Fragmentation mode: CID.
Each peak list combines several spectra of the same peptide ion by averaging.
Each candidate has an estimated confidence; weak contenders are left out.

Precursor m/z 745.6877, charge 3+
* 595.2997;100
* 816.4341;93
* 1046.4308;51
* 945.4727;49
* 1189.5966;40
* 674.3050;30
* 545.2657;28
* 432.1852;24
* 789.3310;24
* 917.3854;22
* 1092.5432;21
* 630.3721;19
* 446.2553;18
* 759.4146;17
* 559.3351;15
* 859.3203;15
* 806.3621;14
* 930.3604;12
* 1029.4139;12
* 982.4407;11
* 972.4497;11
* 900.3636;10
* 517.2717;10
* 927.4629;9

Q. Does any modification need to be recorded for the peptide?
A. Yes, namely oxidation on M4.

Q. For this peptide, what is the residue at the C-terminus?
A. K (lysine).

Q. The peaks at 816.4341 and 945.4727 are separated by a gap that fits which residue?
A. The gap amounts to 129.0386; the matching residue is glutamate (E) at residue mass 129.0426.

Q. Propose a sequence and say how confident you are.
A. VNAM(+15.99)IEDQEPFEGEALLDAK (prob. 99%)

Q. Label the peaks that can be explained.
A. 446.2553 -> y4, 559.3351 -> y5, 630.3721 -> y6, 759.4146 -> y7, 816.4341 -> y8, 945.4727 -> y9, 1092.5432 -> y10, 1189.5966 -> y11, 595.2997 -> y11²⁺, 432.1852 -> b4, 545.2657 -> b5, 674.3050 -> b6, 789.3310 -> b7, 917.3854 -> b8, 1046.4308 -> b9, 927.4629 -> y9-H2O, 900.3636 -> b8-NH3, 982.4407 -> b9-CH4SO, 1029.4139 -> b9-NH3, 517.2717 -> a5